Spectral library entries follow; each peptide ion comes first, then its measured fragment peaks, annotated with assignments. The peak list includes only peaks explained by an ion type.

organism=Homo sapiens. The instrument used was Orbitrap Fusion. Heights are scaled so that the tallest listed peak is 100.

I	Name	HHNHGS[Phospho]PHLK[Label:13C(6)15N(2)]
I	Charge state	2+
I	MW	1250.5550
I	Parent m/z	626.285
137.1163 = 18 <y1-H2O>
155.1273 = 12 <y1>
207.1238 = 11 <int. PH-CO>
235.1193 = 41 <int. PH>
247.1308 = 17 <a2>
252.1104 = 11 <int. HN>
268.2110 = 19 <y2>
275.1261 = 72 <b2>
371.1606 = 28 <b3-H2O>
375.1675 = 13 <b7-H3PO4++>
389.1680 = 9 <b3>
443.6967 = 42 <b8-H3PO4++>
484.3149 = 10 <y4-H2O>
492.6847 = 18 <b8++>
500.2414 = 22 <b9-H3PO4++>
502.3253 = 62 <y4>
508.7723 = 27 <y9-H3PO4++>
577.2997 = 100 <prec-H3PO4++>
628.3716 = 18 <y6-H3PO4>
652.2748 = 49 <b6-H3PO4>
749.3304 = 12 <b7-H3PO4>
765.4279 = 23 <y7-H3PO4>
879.4731 = 56 <y8-H3PO4>
977.4434 = 10 <y8>
1016.5297 = 14 <y9-H3PO4>
Confidence: 99%

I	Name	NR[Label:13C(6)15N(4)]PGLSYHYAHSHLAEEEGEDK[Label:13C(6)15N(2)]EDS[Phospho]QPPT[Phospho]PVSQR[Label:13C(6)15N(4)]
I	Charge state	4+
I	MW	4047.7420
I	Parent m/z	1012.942
185.1262 = 9 <y1>
281.1589 = 10 <b2>
340.1907 = 6 <y6-H3PO4++>
400.2169 = 20 <y3>
437.2436 = 15 <y8-H3PO4++>
468.2392 = 7 <b8++>
486.2324 = 30 <y8++>
549.7705 = 7 <b9++>
585.2880 = 9 <b10++>
596.3387 = 77 <y5>
653.8187 = 11 <b11++>
679.3757 = 8 <y6-H3PO4>
688.3272 = 6 <b12-H2O++>
697.3374 = 8 <b12++>
756.8585 = 7 <b13-H2O++>
765.8644 = 15 <b13++>
776.4280 = 17 <y7-H3PO4>
822.4050 = 16 <b14++>
857.9245 = 8 <b15++>
873.4800 = 25 <y8-H3PO4>
928.4161 = 12 <b24+++>
935.4641 = 8 <b8>
971.4563 = 47 <y8>
986.9660 = 7 <b17++>
988.4460 = 53 <prec-H3PO4++++>
988.7101 = 53 <prec-H3PO4++++ 13C>
988.9486 = 100 <prec-H3PO4++++ 13C2>
989.1930 = 48 <prec-H3PO4++++ 13C3>
1051.4832 = 9 <b18++>
1144.5193 = 9 <b20++>
1169.5642 = 13 <b10>
1202.0321 = 13 <b21++>
1490.6652 = 8 <b26-H3PO4++>
Confidence: 99%

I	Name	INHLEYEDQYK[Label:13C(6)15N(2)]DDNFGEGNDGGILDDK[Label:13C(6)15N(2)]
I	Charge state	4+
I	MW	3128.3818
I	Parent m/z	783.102
120.0791 = 100 <imm. F>
136.0739 = 26 <imm. Y>
137.1146 = 31 <y1-H2O>
155.1248 = 13 <y1>
187.0689 = 17 <int. GE>
230.0738 = 11 <int. DN>
251.1474 = 10 <int. HL>
270.1503 = 47 <y2>
365.1884 = 34 <b3>
385.1760 = 39 <y3>
478.2709 = 19 <b4>
498.2572 = 67 <y4>
607.3096 = 26 <b5>
611.3441 = 10 <y5>
668.3593 = 17 <y6>
725.3776 = 57 <y7>
770.3580 = 11 <b6>
836.3644 = 11 <b13++>
840.3978 = 35 <y8>
884.8693 = 13 <b14-NH3++>
893.3784 = 39 <b14++>
899.4020 = 13 <b7>
954.4392 = 24 <y9>
994.4332 = 20 <y18++>
1011.4611 = 37 <y10>
1014.4329 = 16 <b8>
1088.4415 = 14 <b18++>
1142.4924 = 19 <b9>
1180.4930 = 11 <y21++>
1197.5144 = 10 <y12>
1305.5442 = 16 <b10>
1306.5691 = 9 <b10 13C>
Confidence: 99%

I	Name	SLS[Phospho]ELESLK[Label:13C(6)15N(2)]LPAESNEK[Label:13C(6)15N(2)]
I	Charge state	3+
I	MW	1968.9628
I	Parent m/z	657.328
137.1146 = 43 <y1-H2O>
155.1257 = 5 <y1>
173.1261 = 99 <a2>
201.1207 = 19 <b2>
250.1988 = 5 <int. LK[Label:13C(6)15N(2)]>
266.1569 = 4 <y2-H2O>
270.1416 = 8 <b3-H3PO4>
284.1605 = 7 <y2>
391.6864 = 35 <y7++>
399.1819 = 11 <b4-H3PO4>
485.2381 = 13 <y4>
512.2607 = 7 <b5-H3PO4>
516.2811 = 6 <y9++>
614.2777 = 8 <y5>
616.3321 = 5 <y11++>
641.3027 = 13 <b6-H3PO4>
680.8575 = 10 <y12++>
685.3141 = 12 <y6>
728.3304 = 7 <b7-H3PO4>
737.3990 = 8 <y13++>
764.3593 = 6 <y7-H2O>
782.3627 = 100 <y7>
836.4253 = 30 <y15-H3PO4++>
841.4218 = 8 <b8-H3PO4>
885.4260 = 6 <y15++>
895.4445 = 27 <y8>
1031.5442 = 13 <y9>
1090.6134 = 6 <b10-H3PO4>
Confidence: 99%